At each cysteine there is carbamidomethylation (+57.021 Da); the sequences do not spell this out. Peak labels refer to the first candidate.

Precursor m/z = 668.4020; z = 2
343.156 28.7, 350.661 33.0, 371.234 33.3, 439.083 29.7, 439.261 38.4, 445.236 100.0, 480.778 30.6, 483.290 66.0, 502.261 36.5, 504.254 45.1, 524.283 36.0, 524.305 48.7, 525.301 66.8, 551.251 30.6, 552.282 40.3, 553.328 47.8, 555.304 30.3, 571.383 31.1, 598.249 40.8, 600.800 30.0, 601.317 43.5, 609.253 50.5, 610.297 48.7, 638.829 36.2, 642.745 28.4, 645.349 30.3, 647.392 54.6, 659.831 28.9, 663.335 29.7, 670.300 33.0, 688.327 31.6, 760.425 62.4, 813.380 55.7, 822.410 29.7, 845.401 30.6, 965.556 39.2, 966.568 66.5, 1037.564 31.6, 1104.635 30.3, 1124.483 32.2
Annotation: nothing assigned
What it could be: no confident match
Observed mass: 1334.789 Da

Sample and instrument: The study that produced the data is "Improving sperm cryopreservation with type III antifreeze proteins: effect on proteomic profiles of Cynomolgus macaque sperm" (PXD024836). Sample details: organism: Macaca fascicularis; material: sperm. The peptides come from proteins digested with trypsin. For these measurements the instrument was timsTOF Pro.